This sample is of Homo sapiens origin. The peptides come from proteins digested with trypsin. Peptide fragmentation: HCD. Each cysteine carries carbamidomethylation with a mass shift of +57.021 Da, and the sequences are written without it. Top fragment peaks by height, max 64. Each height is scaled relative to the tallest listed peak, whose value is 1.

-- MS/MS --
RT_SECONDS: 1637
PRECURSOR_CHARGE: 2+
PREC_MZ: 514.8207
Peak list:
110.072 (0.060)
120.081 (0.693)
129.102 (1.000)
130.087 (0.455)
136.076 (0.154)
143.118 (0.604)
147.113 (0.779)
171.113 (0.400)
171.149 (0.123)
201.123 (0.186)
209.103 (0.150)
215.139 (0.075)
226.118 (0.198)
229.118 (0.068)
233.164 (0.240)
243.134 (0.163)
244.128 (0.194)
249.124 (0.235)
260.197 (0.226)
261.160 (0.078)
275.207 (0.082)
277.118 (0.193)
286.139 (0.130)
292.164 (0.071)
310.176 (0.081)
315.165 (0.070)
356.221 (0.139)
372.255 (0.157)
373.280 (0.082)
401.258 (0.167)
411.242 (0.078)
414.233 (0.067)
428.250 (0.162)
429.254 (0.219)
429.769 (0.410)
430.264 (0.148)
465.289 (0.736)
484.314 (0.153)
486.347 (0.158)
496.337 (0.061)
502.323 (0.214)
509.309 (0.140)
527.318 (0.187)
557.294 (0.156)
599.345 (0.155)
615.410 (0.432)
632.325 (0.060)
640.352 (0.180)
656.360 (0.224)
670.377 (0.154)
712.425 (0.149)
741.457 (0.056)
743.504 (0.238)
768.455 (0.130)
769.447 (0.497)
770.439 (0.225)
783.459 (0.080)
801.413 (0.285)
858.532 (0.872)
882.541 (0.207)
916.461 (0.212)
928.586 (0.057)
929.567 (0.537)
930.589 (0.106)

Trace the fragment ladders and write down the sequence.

Neutral mass 1027.627 Da (precursor m/z 514.8207, 2+).

y ions read from the C-terminal end; the starting point is water plus a proton (19.018):
y1 147.113: +128.095 = K
y2 260.197: +113.084 = L/I
y3 373.280: +113.083 = L/I
y4 502.323: +129.043 = a mass that would fit E
y5 615.410: +113.087 = L/I
y6 743.504: +128.094 = K
y7 858.532: +115.028 = D
y8 929.567: +71.035 = A
Spacing between the final y ion and MH+: 99.07 = V

b ions, from the N-terminus, starting at a proton (1.007):
b2 171.113: +170.106 = maybe A + V, or G + L/I; order not shown
b3 286.139: +115.026 = D
b4 414.233: +128.094 = K
b5 527.318: +113.085 = L/I
b6 656.360: +129.042 = a mass that would fit E
b7 769.447: +113.087 = L/I
(MH+ - H2O) less the final b ion: 241.18 = maybe K + L/I; order not shown

Sequence with mass gaps: VADKL{129.042}LLK. Leu and Ile weigh the same, so both are written L.

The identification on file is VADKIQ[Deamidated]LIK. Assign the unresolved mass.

- Q[Deamidated]: calculated 129.043, observed 129.042
Total: 1027.628 Da calculated, 1027.627 Da from the precursor.

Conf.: 0.99
Matched peaks: y1-18 (129.10), y7 (858.53), y1 (147.11), y8^2+ (465.29), a2 (143.12), y8 (929.57), b7 (769.45), y1-17 (130.09), y5 (615.41), y7^2+ (429.77), b2 (171.11), y6 (743.50), y2 (260.20), b6 (656.36), y4 (502.32), int(DK) (244.13), b5 (527.32), int(IQ[Deamidated]) (243.13), int(ADKI) (428.25), y6^2+ (372.26), y4-18 (484.31), b5-18 (509.31), int(IQ[Deamidated]L) (356.22), b3 (286.14), y3 (373.28), int(IQ[Deamidated]-28) (215.14), int(ADK) (315.17), b4 (414.23)